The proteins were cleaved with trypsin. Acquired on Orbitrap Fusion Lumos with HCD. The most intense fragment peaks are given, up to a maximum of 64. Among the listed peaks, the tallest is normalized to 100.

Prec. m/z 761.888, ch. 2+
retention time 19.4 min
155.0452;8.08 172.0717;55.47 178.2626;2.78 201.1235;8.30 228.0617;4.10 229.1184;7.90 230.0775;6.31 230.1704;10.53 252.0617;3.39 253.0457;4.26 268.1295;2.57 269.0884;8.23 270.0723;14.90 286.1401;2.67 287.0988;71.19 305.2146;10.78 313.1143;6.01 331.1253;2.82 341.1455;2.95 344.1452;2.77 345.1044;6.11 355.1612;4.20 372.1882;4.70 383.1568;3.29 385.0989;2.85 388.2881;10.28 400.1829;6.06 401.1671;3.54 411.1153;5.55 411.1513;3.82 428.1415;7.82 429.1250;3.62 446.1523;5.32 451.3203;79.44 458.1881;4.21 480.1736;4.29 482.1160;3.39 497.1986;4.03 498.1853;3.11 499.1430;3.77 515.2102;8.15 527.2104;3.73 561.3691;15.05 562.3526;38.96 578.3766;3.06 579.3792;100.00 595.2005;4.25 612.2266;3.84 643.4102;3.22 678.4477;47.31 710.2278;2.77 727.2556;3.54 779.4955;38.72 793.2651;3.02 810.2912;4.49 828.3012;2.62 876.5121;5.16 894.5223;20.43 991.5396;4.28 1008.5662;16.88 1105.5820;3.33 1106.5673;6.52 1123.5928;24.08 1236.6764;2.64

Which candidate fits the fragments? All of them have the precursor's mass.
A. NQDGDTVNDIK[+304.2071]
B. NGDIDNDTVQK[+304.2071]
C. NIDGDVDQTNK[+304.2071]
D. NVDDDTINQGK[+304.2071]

NGDIDNDTVQK[+304.2071] (B).

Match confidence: very high, 99%
Fragment matches:
451.3203  y1
579.3792  y2
678.4477  y3
779.4955  y4
894.5223  y5
1008.5662  y6
1123.5928  y7
1236.6764  y8
172.0717  b2
287.0988  b3
400.1829  b4
515.2102  b5
561.3691  y2-18
562.3526  y2-17
876.5121  y5-18
991.5396  y6-17
1105.5820  y7-18
1106.5673  y7-17
155.0452  b2-17
269.0884  b3-18
270.0723  b3-17
383.1568  b4-17
497.1986  b5-18
498.1853  b5-17
612.2266  b6-17
727.2556  b7-17
828.3012  b8-17
372.1882  a4
201.1235  internal TV
229.1184  internal DI
230.0775  internal DN
286.1401  internal GDI
313.1143  internal NDT-18
331.1253  internal NDT
344.1452  internal DID
345.1044  internal DND
401.1671  internal GDID
446.1523  internal DNDT
458.1881  internal DIDN
305.2146  cleaved tag